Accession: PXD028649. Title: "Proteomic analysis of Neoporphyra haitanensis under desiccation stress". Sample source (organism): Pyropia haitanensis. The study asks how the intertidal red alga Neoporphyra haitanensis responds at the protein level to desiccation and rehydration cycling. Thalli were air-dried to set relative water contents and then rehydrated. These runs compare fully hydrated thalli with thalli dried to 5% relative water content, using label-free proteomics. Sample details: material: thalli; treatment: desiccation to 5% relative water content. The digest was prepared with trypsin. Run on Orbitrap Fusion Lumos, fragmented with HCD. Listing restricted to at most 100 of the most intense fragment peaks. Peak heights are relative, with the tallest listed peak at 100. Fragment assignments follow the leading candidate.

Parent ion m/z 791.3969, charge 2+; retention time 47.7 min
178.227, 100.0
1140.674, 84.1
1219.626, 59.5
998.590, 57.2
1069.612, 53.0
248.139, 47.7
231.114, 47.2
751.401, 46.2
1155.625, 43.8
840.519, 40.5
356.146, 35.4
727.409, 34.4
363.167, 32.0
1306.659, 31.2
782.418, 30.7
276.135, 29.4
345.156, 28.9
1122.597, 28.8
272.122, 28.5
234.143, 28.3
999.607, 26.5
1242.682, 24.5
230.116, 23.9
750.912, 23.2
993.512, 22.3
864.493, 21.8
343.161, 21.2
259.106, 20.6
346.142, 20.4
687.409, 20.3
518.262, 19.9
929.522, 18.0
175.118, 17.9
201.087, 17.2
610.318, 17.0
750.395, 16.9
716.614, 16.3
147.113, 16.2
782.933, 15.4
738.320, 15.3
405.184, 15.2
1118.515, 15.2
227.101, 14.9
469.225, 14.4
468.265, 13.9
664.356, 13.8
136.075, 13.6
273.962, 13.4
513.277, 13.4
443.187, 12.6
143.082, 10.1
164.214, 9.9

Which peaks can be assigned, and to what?
- 147.113: y1
- 234.143: y2
- 248.139: a2
- 259.106: b2-17
- 276.135: b2
- 345.156: b3-18
- 346.142: b3-17
- 356.146: int. PEE
- 363.167: b3
- 405.184: int. SAM(ox)V
- 610.318: y11^2
- 687.409: y7-64
- 751.401: y7
- 864.493: y8
- 1155.625: y11-64
- 1219.626: y11
- 1306.659: y12

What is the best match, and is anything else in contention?
1. QFSPEEISAM(ox)VLSK	0.99

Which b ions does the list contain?
b2 and b3.

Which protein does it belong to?
Uncharacterized protein (I4F81_002479, A0ACC3BQT9, Pyropia yezoensis), residues 120 to 133 (not unique: other genes encoding it, 2).